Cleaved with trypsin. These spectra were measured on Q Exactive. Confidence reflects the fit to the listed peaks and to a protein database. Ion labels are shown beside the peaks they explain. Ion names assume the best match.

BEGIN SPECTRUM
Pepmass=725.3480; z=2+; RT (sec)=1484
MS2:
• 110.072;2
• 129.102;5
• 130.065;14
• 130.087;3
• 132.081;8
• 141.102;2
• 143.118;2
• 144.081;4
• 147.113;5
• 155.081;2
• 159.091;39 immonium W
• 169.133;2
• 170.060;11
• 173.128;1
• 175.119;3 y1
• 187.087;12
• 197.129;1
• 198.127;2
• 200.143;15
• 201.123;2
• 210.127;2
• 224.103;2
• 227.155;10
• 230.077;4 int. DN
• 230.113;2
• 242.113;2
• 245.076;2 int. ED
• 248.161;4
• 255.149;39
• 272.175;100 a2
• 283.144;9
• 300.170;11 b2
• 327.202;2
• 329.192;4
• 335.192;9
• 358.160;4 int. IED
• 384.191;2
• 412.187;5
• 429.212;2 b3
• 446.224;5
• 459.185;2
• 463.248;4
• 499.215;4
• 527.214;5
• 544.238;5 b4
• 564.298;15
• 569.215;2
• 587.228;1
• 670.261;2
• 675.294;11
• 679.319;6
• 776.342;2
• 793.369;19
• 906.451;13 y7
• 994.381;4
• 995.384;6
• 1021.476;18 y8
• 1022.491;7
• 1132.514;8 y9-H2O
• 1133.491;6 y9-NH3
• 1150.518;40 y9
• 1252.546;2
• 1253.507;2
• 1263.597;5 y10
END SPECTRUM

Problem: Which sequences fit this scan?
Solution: WIEDNGFERQR
Reliability: 99%

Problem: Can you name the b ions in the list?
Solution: b2, b3 and b4.